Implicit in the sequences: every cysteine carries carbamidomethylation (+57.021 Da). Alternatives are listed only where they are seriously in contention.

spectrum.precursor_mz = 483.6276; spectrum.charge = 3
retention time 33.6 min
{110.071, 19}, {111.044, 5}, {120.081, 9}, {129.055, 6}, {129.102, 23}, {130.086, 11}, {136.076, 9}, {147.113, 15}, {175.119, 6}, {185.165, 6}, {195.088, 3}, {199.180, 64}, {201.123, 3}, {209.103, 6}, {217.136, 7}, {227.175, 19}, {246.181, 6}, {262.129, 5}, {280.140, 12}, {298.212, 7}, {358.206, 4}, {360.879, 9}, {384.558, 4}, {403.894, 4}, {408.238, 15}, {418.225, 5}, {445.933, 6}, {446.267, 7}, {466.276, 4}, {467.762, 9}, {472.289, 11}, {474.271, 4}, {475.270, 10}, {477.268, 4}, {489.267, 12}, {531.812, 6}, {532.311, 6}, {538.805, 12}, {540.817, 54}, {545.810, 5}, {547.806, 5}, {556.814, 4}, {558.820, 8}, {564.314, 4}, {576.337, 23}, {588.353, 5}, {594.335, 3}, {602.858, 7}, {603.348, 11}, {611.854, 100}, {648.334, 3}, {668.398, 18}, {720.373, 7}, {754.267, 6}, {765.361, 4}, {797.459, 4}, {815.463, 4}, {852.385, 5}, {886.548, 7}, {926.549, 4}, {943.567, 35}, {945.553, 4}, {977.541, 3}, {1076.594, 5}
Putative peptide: LIAAHGNSLRGIVK (99%)
Modified residues: none
Chemical formula: C64H113N21O17
Calculated monoisotopic mass: 1447.8623 Da
Error: -0.9 ppm
Peak labels: y1+ +K (147.11) | y2+ +V (246.18) | y8+ (886.55) | y9+ +G (943.57) | y9++ (472.29) | y10++ +H (540.82) | y11++ +A (576.34) | y11+++ (384.56) | y12++ +A (611.85) | y12+++ (408.24) | y13++ +I (668.40) | y13+++ (445.93) | b2+ +LI (227.18) | b3+ +A (298.21) | b11++ (545.81) | y1-H2O+ (129.10) | y1-NH3+ (130.09) | y9-NH3+ (926.55) | y10-H2O++ (531.81) | a2+ (199.18) | HG internal (195.09) | SL internal (201.12) | AH internal (209.10) | AAH internal (280.14) | imm(H) (110.07) | y13+++ iso1 (446.27) | y10-H2O++ iso1 (532.31)

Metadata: The sample was prepared from Homo sapiens. Fragmentation mode: HCD.